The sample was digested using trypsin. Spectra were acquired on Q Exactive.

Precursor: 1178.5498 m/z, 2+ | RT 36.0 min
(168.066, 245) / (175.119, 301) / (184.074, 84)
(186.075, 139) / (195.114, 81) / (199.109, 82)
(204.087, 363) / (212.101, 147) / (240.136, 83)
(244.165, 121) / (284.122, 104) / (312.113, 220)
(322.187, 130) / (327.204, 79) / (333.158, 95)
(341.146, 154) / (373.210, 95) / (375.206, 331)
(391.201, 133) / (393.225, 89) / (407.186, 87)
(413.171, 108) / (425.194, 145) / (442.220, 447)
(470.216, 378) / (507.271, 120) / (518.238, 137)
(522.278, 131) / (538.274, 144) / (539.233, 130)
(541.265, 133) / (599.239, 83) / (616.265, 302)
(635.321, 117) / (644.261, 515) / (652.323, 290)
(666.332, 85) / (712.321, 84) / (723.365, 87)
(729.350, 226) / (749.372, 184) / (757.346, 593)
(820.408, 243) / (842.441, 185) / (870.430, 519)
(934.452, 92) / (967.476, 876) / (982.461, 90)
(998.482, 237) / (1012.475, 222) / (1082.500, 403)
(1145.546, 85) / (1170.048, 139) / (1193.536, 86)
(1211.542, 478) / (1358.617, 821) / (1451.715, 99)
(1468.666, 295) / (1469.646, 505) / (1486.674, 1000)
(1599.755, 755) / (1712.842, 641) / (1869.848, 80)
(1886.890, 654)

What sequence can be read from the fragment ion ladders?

Precursor neutral mass is 2355.085 Da (m/z 1178.5498, charge state 2+).

We read the y series from the C-terminus, starting from water plus a proton (19.018):
y1 175.119: +156.101 = R
y2 322.187: +147.068 = F
y3 393.225: +71.038 = A
y4 507.271: +114.046 = N
y5 635.321: +128.050 = Q
y6 749.372: +114.051 = N
y7 820.408: +71.036 = A
y8 967.476: +147.068 = F
y9 1082.500: +115.024 = D
y10 1211.542: +129.042 = E
y11 1358.617: +147.075 = F
y12 1486.674: +128.057 = Q
y13 1599.755: +113.081 = L/I
y14 1712.842: +113.087 = L/I
y(n) 1886.890: +174.048 = tentatively S + S
MH+ exceeds the last y ion by 469.20, corresponding to a stretch of undetermined residues

b series, read from the N-terminus, beginning at a proton (1.007):
b(n) 333.158: +332.151 = a stretch of undetermined residues
b(n) 470.216: +137.058 = H
b(n) 644.261: +174.045 = tentatively S + S
b(n) 757.346: +113.085 = L/I
b(n) 870.430: +113.084 = L/I
b(n) 998.482: +128.052 = Q

What the steps support is (332.151 Da)H(174.045 Da)LLQFEDFANQNAFR; they leave the rest open. Each L may be isoleucine.

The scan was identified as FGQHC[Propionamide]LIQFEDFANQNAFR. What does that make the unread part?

The gap of 332.151 is FGQ, calculated 332.148.
The gap of 174.045 is C[Propionamide], calculated 174.046.
The whole peptide comes to 2355.085 Da, against 2355.085 measured.

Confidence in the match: 0.90
What each peak is:
175.119: y1
312.113: int(HC[Propionamide])
322.187: y2
333.158: b3
393.225: y3
425.194: int(HC[Propionamide]L)
442.220: a4
470.216: b4
507.271: y4
616.265: a5
635.321: y5
644.261: b5
729.350: a6
749.372: y6
757.346: b6
820.408: y7
842.441: a7
870.430: b7
967.476: y8
998.482: b8
1012.475: y16(2+)
1082.500: y9
1170.048: precursor-NH3(2+)
1193.536: y10-H2O
1211.542: y10
1358.617: y11
1468.666: y12-H2O
1469.646: y12-NH3
1486.674: y12
1599.755: y13
1712.842: y14
1869.848: y15-NH3
1886.890: y15